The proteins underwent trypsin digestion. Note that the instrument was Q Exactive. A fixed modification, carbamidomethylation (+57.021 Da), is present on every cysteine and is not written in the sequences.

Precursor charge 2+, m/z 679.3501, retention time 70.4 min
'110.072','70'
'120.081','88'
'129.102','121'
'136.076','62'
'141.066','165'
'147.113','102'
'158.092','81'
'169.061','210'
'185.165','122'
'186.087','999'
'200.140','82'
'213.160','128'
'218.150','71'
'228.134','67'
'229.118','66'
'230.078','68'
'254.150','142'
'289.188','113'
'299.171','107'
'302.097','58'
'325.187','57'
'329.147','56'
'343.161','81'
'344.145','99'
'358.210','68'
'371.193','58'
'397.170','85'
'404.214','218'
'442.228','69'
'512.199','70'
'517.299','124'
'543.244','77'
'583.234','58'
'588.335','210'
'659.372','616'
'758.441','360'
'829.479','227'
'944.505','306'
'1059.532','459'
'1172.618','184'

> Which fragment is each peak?
b2: 186.09
y7: 659.37
y11: 1059.53
y8: 758.44
y10: 944.51
y9: 829.48
y4: 404.21
y6: 588.34
b2-NH3: 169.06
y12: 1172.62
y5: 517.30
y1-H2O: 129.10
y3: 289.19
b3: 299.17
y1: 147.11
internal LDD: 344.15
b4-NH3: 397.17
y2-H2O: 200.14
internal NLD: 343.16
a2: 158.09
y2: 218.15
b5-NH3: 512.20
internal NL: 228.13
internal LD: 229.12
internal DDA: 302.10
internal AAID: 371.19
b6-NH3: 583.23

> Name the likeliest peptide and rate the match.
ANLDDAVAAIDAAK
Reliability: confident

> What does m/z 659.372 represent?
It is y7 at m/z 659.372: the last 7 residues (AAIDAAK), charge 1+.

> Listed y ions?
y1, y2, y3, y4, y5, y6, y7, y8, y9, y10, y11 and y12.